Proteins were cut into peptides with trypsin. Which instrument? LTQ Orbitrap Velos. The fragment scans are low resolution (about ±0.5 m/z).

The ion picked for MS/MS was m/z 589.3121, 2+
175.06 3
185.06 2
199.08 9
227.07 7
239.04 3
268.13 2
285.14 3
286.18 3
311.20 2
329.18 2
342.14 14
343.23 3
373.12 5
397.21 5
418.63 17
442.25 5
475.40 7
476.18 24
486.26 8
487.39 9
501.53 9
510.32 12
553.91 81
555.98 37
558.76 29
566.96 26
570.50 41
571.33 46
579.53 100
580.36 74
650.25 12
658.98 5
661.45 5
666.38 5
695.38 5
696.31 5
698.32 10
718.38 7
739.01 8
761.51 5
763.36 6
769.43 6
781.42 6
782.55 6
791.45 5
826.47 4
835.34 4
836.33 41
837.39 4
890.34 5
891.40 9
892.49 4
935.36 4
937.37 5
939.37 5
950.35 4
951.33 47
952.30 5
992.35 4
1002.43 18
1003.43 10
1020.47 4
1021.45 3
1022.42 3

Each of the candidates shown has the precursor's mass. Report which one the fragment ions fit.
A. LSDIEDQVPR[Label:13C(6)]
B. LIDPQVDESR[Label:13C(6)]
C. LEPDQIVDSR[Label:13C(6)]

It's B: LIDPQVDESR[Label:13C(6)].

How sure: 99%
Explained peaks:
mz,ion
199.08,a2
227.07,b2
268.13,y2
342.14,b3
397.21,y3
418.63,y7++
476.18,y8++
666.38,b6
763.36,b7-H2O
781.42,b7
836.33,y7
837.39,y7 13C
951.33,y8
952.30,y8 13C